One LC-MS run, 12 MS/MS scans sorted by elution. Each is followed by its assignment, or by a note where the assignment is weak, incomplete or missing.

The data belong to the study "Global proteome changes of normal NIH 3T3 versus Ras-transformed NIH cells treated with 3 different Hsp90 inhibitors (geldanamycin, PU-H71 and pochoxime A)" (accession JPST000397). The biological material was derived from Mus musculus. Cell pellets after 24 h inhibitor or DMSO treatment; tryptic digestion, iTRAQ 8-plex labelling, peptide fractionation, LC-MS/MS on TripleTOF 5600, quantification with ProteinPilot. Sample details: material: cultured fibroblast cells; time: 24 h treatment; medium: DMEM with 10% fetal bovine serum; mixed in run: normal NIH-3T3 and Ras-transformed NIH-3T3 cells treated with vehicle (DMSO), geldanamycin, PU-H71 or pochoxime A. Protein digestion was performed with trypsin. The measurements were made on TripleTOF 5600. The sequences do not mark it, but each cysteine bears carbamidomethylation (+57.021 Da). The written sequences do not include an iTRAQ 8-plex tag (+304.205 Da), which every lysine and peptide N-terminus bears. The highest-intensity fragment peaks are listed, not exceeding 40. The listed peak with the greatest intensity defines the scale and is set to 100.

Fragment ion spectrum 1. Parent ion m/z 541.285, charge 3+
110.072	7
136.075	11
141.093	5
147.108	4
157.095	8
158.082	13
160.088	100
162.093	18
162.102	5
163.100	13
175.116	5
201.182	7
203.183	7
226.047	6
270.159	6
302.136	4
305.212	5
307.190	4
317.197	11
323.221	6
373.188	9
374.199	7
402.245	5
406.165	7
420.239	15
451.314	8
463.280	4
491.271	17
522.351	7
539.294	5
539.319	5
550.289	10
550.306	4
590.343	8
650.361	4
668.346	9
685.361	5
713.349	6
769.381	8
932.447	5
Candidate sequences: no reliable match

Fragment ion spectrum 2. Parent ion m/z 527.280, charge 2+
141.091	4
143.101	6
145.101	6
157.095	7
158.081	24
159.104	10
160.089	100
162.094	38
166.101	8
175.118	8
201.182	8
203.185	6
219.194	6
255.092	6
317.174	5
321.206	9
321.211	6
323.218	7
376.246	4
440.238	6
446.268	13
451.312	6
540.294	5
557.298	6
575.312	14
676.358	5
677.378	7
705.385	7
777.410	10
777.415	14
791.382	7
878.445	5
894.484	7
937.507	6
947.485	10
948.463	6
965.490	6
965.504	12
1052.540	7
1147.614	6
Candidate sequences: no peptide assigned

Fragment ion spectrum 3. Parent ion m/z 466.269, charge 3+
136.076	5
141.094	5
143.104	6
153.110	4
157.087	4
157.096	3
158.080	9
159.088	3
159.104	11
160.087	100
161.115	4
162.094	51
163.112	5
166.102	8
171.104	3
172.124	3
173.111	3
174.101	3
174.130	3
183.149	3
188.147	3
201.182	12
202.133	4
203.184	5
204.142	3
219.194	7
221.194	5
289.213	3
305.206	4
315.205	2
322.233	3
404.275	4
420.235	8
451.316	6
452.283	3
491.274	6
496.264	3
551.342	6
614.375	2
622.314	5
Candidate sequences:
1) DAMPINK | less likely
Peak identities:
b1	420.235
y1	451.316
b2	491.274
b3	622.314

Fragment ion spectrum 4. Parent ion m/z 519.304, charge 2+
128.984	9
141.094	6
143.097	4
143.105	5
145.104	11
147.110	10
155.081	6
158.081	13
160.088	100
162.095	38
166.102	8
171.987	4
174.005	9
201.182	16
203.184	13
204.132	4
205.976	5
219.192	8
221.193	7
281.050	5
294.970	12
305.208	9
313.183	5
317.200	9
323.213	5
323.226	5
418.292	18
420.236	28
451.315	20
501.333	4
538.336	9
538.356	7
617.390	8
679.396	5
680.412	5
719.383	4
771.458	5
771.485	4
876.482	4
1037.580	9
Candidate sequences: no reliable match

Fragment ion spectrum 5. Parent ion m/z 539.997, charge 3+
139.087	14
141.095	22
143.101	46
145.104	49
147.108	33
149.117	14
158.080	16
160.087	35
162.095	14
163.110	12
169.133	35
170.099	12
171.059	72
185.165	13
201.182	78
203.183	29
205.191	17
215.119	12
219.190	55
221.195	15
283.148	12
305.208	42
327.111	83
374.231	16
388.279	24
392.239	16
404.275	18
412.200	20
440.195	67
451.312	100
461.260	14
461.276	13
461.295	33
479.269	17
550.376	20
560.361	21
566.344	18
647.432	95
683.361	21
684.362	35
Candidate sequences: unassigned

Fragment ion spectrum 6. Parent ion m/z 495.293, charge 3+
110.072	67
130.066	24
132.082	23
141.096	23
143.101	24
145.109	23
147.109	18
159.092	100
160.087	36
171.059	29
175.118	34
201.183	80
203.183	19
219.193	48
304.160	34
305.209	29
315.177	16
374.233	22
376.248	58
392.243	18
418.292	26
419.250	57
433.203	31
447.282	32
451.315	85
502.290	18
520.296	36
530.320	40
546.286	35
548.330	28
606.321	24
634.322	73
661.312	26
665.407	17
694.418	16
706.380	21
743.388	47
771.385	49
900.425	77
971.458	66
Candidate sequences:
1) AATLEGWK | almost certain
Peak identities:
imm W	159.092
tag ion	305.209
b1	376.248
b2	447.282
y1	451.315
b3-H2O	530.320
b3	548.330
y3	694.418

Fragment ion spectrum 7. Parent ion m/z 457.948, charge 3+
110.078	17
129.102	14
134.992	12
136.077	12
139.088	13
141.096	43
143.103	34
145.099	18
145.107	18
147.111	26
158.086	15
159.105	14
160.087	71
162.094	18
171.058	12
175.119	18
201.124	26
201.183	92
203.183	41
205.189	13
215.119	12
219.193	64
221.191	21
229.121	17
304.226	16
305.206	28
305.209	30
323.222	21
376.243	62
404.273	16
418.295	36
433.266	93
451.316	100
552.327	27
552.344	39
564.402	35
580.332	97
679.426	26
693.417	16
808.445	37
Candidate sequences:
1) AGFLDLK | highly likely
Peak identities:
tag ion	305.209
b1	376.243
b2	433.266
y1	451.316
a3	552.344
y2	564.402
b3	580.332
y3	679.426
b4	693.417
b5	808.445

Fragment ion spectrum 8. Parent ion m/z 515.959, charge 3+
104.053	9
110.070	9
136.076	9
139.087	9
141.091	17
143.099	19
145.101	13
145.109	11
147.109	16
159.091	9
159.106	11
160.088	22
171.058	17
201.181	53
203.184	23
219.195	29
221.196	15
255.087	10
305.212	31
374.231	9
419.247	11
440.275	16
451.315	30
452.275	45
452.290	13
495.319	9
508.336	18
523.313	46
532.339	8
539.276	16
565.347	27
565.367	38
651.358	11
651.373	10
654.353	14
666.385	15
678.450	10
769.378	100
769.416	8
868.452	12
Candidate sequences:
1) FAMDVIGGK | highly likely
Peak identities:
imm M	104.053
tag ion	305.212
y1	451.315
b1	452.275
a2	495.319
y2	508.336
b2	523.313
y3	565.347
b3	654.353
y4	678.450
b4	769.378
b5	868.452

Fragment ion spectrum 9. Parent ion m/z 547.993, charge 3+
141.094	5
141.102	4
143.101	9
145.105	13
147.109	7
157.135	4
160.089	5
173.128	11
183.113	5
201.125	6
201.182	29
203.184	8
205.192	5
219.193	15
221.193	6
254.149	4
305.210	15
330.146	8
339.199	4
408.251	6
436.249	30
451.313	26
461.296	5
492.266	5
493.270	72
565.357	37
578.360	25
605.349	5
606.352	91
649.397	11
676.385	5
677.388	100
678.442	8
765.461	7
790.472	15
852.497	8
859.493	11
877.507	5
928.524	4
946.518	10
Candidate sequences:
1) MGLALSSLNK | almost certain
Peak identities:
tag ion	305.210
a1	408.251
b1	436.249
y1	451.313
b2	493.270
y2	565.357
a3	578.360
b3	606.352
a4	649.397
b4	677.388
y3	678.442
y4	765.461
b5	790.472
y5	852.497
b6-H2O	859.493
b6	877.507
b7-H2O	946.518

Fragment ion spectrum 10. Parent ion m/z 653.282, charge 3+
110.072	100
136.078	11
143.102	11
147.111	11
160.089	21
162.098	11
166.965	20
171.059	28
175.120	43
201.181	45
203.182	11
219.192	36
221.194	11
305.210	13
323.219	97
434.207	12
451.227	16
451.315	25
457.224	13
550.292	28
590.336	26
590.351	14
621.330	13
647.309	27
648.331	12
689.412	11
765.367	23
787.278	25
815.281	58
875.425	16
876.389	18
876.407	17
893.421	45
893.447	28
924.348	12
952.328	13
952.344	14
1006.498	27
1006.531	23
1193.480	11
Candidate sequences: none found

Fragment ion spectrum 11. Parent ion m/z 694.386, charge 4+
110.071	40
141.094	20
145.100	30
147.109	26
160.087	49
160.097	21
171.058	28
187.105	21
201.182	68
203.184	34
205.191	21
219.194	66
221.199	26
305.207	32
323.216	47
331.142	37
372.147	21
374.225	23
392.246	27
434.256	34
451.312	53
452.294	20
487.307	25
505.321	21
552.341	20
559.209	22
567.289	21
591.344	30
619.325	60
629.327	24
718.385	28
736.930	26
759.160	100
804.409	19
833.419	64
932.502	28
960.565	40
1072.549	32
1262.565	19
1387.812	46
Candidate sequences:
1) EGQVDVASVLLEAGAAHSLATK | highly likely
Peak identities:
imm H	110.071
b1	434.256
y1	451.312
y15+++	591.344
b3	619.325
b4	718.385
y12++	736.930
b5	833.419
b6	932.502
y6	960.565
b8-H2O	1072.549

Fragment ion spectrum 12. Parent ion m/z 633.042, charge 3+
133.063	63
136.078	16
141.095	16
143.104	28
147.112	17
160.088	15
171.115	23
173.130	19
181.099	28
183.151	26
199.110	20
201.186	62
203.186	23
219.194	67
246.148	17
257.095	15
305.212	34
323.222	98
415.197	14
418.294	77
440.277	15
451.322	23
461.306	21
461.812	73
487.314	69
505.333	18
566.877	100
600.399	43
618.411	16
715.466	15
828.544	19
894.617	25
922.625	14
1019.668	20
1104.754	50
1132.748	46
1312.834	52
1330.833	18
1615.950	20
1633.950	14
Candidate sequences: no confident match